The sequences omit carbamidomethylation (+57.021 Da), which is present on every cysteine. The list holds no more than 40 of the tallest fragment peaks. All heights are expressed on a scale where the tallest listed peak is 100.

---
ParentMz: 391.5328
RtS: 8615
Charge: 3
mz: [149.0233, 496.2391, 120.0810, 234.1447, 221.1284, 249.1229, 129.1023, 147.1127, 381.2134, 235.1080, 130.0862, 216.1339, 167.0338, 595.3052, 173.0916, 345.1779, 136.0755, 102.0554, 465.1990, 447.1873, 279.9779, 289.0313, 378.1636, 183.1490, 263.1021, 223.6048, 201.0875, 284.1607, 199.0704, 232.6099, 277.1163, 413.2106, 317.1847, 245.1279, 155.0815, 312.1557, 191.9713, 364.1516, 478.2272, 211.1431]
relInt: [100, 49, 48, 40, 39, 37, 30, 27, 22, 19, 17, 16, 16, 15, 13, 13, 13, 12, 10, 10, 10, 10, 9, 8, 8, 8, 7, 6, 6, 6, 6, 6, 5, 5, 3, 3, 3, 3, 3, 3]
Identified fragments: 102.0554 = imm. E | 120.0810 = imm. F | 129.1023 = y1-18 | 130.0862 = y1-17 | 147.1127 = y1 | 216.1339 = y2-18 | 221.1284 = a2 | 234.1447 = y2 | 235.1080 = int(FS) | 249.1229 = b2 | 263.1021 = int(DF) | 277.1163 = int(FE) | 364.1516 = int(FES) | 378.1636 = b3 | 381.2134 = y3 | 447.1873 = b4-18 | 465.1990 = b4 | 478.2272 = y4-18 | 496.2391 = y4 | 595.3052 = y5
Proposed peptides:
  TFESLVDFSK [99%]
Chemical formula: C54H81N11O18
Intensity explained: 63%
Protein's organism: Homo sapiens

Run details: The sample originates from Homo sapiens. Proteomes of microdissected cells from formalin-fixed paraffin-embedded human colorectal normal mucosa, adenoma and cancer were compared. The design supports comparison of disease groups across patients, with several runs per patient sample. The sample: material: colorectal tissue, microdissected cells (FFPE); clinical group: adenoma. The digestion used trypsin. These are HCD spectra.